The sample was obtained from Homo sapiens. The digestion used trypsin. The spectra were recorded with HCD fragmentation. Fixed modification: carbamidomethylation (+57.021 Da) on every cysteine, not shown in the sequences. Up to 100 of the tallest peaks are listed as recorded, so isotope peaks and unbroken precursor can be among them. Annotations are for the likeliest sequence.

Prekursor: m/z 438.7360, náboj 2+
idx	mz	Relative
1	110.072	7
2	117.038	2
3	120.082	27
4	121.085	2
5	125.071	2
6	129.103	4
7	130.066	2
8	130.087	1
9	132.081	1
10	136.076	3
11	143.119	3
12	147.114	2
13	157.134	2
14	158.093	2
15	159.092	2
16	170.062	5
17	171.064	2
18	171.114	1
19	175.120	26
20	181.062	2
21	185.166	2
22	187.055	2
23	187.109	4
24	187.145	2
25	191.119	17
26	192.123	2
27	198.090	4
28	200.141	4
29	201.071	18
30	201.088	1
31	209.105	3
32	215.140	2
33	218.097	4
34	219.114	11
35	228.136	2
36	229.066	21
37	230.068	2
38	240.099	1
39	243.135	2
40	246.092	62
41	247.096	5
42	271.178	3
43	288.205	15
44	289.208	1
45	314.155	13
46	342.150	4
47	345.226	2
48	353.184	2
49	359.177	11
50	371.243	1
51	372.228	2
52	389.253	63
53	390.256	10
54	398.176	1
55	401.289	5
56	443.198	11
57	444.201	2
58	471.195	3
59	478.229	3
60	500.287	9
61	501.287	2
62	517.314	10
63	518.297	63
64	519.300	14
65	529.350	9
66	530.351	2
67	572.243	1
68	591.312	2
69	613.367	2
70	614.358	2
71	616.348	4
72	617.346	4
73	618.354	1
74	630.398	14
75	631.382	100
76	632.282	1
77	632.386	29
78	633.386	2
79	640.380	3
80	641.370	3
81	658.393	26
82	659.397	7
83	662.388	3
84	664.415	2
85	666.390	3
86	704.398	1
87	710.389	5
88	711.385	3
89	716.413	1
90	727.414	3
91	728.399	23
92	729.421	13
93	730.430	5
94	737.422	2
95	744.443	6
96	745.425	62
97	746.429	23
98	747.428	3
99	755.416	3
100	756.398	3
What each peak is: 158.093 = y1-NH3 | 175.120 = y1 | 187.145 = internal TL-CO | 200.141 = internal NL-CO | 215.140 = internal TL | 218.097 = a2 | 228.136 = internal NL | 229.066 = b2-NH3 | 230.068 = b2-NH3 iso1 | 243.135 = internal LQ(deam) | 246.092 = b2 | 247.096 = b2 iso1 | 271.178 = y2-NH3 | 288.205 = y2 | 289.208 = y2 iso1 | 342.150 = b3-NH3 | 359.177 = b3 | 371.243 = y3-H2O | 372.228 = y3-NH3 | 389.253 = y3 | 390.256 = y3 iso1 | 471.195 = b4-NH3 | 500.287 = y4-H2O | 501.287 = y4-H2O iso1 | 518.297 = y4 | 519.300 = y4 iso1 | 572.243 = b5-NH3 | 613.367 = y5-H2O | 614.358 = y5-NH3 | 631.382 = y5 | 632.386 = y5 iso1 | 633.386 = y5 iso2 | 727.414 = y6-H2O | 728.399 = y6-NH3 | 745.425 = y6 | 746.429 = y6 iso1 | 747.428 = y6 iso2
Possible peptides:
#1 MNLQ(deam)TLR, probability 99%
Modifications: deamidation on Q4
Chemical formula: C36H65N11O12S
Calculated monoisotopic mass: 875.4535 Da
Precursor mass error: +4.5 ppm
Explained intensity: 65%
From protein: HLA class I histocompatibility antigen, alpha chain G (HLA-G, P17693)
Location: 100-106
Species: Homo sapiens
Measured neutral mass: 875.457 Da
Residues whose order the peaks leave open: none